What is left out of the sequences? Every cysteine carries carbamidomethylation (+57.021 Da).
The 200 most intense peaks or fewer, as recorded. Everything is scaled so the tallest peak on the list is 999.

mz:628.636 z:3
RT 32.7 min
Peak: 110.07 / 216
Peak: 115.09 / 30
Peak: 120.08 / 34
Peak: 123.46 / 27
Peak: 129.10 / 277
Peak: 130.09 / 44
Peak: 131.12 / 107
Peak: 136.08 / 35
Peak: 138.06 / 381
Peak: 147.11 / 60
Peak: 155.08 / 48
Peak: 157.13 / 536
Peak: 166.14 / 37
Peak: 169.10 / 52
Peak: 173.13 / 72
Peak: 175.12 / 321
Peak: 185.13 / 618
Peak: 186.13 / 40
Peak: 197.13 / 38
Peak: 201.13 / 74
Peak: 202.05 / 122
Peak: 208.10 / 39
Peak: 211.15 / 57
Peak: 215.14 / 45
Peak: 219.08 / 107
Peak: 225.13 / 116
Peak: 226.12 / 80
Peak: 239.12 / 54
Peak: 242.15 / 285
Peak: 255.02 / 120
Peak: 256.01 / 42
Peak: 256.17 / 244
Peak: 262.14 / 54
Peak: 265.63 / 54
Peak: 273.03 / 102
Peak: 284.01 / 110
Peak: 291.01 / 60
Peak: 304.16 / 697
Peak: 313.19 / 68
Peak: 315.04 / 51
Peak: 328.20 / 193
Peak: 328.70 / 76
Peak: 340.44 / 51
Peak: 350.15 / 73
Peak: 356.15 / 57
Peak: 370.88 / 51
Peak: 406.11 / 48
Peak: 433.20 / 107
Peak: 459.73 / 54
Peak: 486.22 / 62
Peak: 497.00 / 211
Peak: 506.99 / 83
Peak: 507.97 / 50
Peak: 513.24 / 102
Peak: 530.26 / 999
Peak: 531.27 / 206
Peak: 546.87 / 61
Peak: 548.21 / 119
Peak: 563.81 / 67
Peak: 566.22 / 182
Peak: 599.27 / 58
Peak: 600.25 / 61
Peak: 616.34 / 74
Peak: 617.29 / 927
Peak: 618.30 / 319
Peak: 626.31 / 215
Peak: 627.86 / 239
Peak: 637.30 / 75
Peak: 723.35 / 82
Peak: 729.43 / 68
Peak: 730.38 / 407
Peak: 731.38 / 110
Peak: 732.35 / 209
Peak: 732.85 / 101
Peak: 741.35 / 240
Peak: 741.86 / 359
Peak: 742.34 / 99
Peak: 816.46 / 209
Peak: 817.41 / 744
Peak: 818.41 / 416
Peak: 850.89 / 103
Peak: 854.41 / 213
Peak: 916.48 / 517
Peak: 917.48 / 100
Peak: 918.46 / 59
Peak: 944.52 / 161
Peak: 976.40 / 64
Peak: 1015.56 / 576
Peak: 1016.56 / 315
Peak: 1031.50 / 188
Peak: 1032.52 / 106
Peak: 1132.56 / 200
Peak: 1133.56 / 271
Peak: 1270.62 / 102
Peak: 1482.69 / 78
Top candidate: LAAM[+15.9949]PDHTDVSLSPEER (prob. 99%)
Chemical formula: C78H126N22O30S
Calculated mass: 1882.8731 Da
Matched intensity: 60%
Bond coverage: 13 of 16
Observed mass: 1882.886 Da
Stretches of unproven order: L1-A2, P5-H7
Fragment annotation: y1 +R 175.12 | y2 +E 304.16 | y3 +E 433.20 | y4 +P 530.26 | y4++ 265.63 | y5 +S 617.29 | y6 +L 730.38 | y7 +S 817.41 | y8 +V 916.48 | y9 +D 1031.50 | y10 +T 1132.56 | y13++ +PDH 741.35 | b2 +LA 185.13 | b3 +A 256.17 | y3-H2O++ 208.10 | y4-NH3 513.24 | y5-H2O 599.27 | y11-H2O++ 626.31 | y13-H2O++ 732.35 | a2 157.13 | SL-CO internal 173.13 | SL internal 201.13 | AM[+15.9949] internal 219.08 | HT internal 239.12 | PDH internal 350.15 | PEE internal 356.15 | PDHTD internal 566.22 | immonium H 110.07 | b2 13C 186.13 | y4 13C 531.27 | y5 13C 618.30 | y13-H2O++ 13C 732.85 | y7 13C 818.41 | y8 13C 917.48 | y9 13C 1032.52 | y10 13C 1133.56

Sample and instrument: The material is from Homo sapiens. Digested with trypsin. Acquired with HCD fragmentation.